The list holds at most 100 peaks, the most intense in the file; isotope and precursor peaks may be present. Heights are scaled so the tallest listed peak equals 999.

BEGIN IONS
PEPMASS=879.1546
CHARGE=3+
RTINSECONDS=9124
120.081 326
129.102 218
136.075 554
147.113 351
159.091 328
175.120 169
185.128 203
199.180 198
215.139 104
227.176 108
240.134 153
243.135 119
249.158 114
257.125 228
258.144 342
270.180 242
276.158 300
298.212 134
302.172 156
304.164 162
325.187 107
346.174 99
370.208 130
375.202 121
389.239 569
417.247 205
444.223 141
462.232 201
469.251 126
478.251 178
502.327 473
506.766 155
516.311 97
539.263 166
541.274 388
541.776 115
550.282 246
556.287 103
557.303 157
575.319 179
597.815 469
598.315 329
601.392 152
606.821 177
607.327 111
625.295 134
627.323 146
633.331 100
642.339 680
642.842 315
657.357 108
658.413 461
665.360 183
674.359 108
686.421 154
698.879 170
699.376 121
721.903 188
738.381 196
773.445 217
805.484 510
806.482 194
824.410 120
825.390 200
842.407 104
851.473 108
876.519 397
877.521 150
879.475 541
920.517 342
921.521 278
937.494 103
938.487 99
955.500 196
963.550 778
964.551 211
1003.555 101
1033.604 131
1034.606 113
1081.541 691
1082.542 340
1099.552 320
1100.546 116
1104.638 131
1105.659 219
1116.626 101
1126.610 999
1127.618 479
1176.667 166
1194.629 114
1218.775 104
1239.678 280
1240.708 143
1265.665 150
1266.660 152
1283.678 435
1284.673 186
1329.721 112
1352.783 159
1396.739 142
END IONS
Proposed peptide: QGALWANTLGSLALLYSAFGVIIEK 99%
PTMs: none
Theoretical neutral mass: 2634.4421 Da
Cleavages seen: 18 of 24
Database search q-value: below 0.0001
Species: Mus musculus
Measured neutral mass: 2634.442 Da
Stretches of unproven order: Q1-A3, N7-T8, G10-S11, L12-A13
Peaks accounted for: 120.081: immonium F; 129.102: y1-H2O; 136.075: immonium Y; 147.113: y1; 159.091: immonium W; 185.128: int AL; 199.180: int LL-CO; 215.139: int TL; 227.176: int LL; 243.135: int IE; 257.125: b3; 258.144: y2-H2O; 270.180: int GVI; 276.158: y2; 298.212: int LAL; 304.164: int FGV; 370.208: b4; 375.202: int AFGV; 389.239: y3; 417.247: int FGVI; 502.327: y4; 539.263: b5-NH3; 556.287: b5; 601.392: y5; 627.323: b6; 658.413: y6; 805.484: y7; 806.482: y7 iso1; 824.410: b8-H2O; 825.390: b8-NH3; 842.407: b8; 876.519: y8; 877.521: y8 iso1; 937.494: b9-H2O; 955.500: b9; 963.550: y9; 964.551: y9 iso1; 1081.541: b11-H2O; 1082.542: b11-H2O iso1; 1099.552: b11; 1126.610: y10; 1127.618: y10 iso1; 1194.629: b12-H2O; 1265.665: b13-H2O; 1266.660: b13-NH3; 1283.678: b13; 1284.673: b13 iso1; 1352.783: y12

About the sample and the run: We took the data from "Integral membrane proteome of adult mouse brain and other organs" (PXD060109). Sample source (organism): Mus musculus. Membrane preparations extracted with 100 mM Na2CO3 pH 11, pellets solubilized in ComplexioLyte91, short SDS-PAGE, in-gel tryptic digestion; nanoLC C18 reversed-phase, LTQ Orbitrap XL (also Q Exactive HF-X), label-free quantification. Sample conditions: genotype: wild type; material: kidney; extract: integral membrane fraction (carbonate-extracted); time: adult. Proteins were cut into peptides with trypsin.